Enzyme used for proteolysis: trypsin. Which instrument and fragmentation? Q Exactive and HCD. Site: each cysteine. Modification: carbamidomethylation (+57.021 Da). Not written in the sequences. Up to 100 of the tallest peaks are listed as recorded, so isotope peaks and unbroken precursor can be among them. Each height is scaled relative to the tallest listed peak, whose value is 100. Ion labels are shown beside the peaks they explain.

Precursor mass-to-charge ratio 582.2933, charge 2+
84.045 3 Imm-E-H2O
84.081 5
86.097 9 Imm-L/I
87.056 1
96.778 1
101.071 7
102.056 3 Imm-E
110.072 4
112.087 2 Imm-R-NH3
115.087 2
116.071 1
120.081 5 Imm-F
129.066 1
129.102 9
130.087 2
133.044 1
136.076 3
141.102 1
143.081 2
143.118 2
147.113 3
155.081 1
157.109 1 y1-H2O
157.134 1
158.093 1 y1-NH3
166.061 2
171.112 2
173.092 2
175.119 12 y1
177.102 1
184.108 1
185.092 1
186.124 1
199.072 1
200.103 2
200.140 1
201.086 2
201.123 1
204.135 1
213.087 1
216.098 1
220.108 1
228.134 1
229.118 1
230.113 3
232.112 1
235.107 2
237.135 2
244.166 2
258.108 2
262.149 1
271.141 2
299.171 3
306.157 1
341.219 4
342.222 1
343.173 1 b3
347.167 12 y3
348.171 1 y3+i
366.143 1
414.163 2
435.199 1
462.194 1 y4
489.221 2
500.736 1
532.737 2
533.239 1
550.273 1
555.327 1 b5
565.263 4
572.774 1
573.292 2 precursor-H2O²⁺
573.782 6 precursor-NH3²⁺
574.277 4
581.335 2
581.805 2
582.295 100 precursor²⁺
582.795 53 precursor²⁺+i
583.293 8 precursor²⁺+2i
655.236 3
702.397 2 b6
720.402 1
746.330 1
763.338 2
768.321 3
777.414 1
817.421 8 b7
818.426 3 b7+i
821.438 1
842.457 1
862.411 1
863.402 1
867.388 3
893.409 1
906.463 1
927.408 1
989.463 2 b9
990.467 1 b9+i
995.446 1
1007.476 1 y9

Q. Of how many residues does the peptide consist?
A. The peptide has 10 residues.

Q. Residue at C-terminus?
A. That is arginine (R).

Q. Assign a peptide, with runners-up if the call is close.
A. RGEIVFN[+0.9840]GDR
P(correct): 99%